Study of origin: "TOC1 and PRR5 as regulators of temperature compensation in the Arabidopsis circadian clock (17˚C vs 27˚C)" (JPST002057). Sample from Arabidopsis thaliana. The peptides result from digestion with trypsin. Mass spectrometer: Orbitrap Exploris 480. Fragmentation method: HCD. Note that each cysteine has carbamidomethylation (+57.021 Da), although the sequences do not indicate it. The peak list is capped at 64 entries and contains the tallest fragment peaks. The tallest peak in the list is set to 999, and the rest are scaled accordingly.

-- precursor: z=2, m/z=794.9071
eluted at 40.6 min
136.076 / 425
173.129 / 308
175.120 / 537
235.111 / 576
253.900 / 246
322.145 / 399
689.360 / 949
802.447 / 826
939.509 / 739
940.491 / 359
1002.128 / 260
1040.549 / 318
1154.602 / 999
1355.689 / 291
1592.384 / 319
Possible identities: {"YASLNTHLGIEQSR": 0.99}
Elemental formula: C68H109N21O23
Calculated monoisotopic mass: 1587.8005 Da
Share of listed intensity explained: 76%
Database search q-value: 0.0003
Neutral mass: 1587.800 Da
Order not fixed by the main ion series: Y1-A2, G9-S13
Peak assignments: y10 = 1154.602, y6 = 689.360, y7 = 802.447, y8 = 939.509, b2 = 235.111, y1 = 175.120, imm. Y = 136.076, b3 = 322.145, y9 = 1040.549